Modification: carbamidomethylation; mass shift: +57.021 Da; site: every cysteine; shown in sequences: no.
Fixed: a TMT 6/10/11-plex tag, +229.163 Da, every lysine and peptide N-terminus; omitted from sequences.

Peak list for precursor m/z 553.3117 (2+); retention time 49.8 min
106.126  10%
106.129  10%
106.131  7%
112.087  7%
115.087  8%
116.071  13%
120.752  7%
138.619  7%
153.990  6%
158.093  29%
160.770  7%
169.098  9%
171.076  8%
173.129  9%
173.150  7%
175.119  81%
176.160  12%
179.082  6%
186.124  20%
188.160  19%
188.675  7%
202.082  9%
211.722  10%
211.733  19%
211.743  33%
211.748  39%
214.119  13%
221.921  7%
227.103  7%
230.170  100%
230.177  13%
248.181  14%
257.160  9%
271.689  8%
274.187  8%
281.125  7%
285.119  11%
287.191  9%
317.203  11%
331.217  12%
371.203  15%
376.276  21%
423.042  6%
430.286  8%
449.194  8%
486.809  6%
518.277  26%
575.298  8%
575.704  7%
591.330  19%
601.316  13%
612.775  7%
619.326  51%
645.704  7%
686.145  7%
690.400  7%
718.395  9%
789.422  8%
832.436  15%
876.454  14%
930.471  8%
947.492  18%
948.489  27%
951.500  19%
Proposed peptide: SSNTVNVR (prob. 0.99)
Mods: only the fixed ones
Chemical formula: C42[13C]4H81N14[15N]O16
Precursor mass error: -0.2 ppm
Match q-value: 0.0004
Organism: Drosophila melanogaster
Measured neutral mass: 1104.609 Da
Order not shown by the fragments: S2-N3
Fragment matches:
106.126  10% <?>
106.129  10% <?>
106.131  7% <?>
112.087  7% <immonium R-NH3>
115.087  8% <?>
116.071  13% <?>
120.752  7% <?>
138.619  7% <?>
153.990  6% <?>
158.093  29% <y1-NH3>
160.770  7% <?>
169.098  9% <?>
171.076  8% <?>
173.129  9% <?>
173.150  7% <?>
175.119  81% <y1>
176.160  12% <?>
179.082  6% <?>
186.124  20% <?>
188.160  19% <?>
188.675  7% <?>
202.082  9% <?>
211.722  10% <?>
211.733  19% <?>
211.743  33% <?>
211.748  39% <?>
214.119  13% <?>
221.921  7% <?>
227.103  7% <?>
230.170  100% <tag ion>
230.177  13% <?>
248.181  14% <?>
257.160  9% <y2-NH3>
271.689  8% <?>
274.187  8% <y2>
281.125  7% <?>
285.119  11% <?>
287.191  9% <?>
317.203  11% <b1>
331.217  12% <?>
371.203  15% <y3-NH3>
376.276  21% <?>
423.042  6% <?>
430.286  8% <?>
449.194  8% <?>
486.809  6% <?>
518.277  26% <b3>
575.298  8% <?>
575.704  7% <?>
591.330  19% <a4>
601.316  13% <b4-H2O>
612.775  7% <?>
619.326  51% <b4>
645.704  7% <?>
686.145  7% <?>
690.400  7% <a5>
718.395  9% <b5>
789.422  8% <y7>
832.436  15% <b6>
876.454  14% <?>
930.471  8% <?>
947.492  18% <?>
948.489  27% <?>
951.500  19% <?>

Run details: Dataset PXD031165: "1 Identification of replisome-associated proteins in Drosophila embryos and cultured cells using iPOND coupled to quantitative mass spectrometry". Species: Drosophila melanogaster. Experimental condition: material: whole embryos; time: 3-5 h after egg laying (post-MZT); extract: iPOND streptavidin pull-down of EdU-labelled nascent chromatin; multiplexed conditions: EdU pulse and thymidine chase replicates. Digestion of the proteins employed trypsin. Ions fragmented via HCD.